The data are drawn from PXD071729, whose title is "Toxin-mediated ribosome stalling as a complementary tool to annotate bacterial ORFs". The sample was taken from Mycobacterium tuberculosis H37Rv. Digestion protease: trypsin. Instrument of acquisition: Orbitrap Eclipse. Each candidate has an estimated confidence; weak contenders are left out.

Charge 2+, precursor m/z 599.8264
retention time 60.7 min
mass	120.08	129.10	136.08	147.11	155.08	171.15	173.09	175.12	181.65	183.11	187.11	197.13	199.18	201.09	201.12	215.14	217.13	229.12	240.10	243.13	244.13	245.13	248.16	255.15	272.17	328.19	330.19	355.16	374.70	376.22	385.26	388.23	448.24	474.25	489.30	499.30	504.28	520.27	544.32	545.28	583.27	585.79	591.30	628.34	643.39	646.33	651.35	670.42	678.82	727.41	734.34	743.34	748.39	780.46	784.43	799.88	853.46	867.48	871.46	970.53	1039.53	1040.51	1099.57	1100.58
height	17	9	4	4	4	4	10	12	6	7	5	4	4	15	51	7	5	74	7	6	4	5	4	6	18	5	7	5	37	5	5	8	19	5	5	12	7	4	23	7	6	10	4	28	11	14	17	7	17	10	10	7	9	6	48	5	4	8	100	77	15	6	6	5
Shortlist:
- VEVSGVENIPR: confident
PTMs: none | Theoretical neutral mass: 1197.6354 Da | Explained intensity: 53% | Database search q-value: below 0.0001 | Neutral mass: 1197.638 Da | Order not shown by the fragments: none
What each peak is: 175.12 -> y1 +R; 272.17 -> y2 +P; 385.26 -> y3 +I; 499.30 -> y4 +N; 628.34 -> y5 +E; 727.41 -> y6 +V; 784.43 -> y7 +G; 871.46 -> y8 +S; 970.53 -> y9 +V; 1099.57 -> y10 +E; 229.12 -> b2 +VE; 328.19 -> b3 +V; 255.15 -> y2-NH3; 853.46 -> y8-H2O; 201.12 -> a2; 187.11 -> VS internal; 244.13 -> VSG internal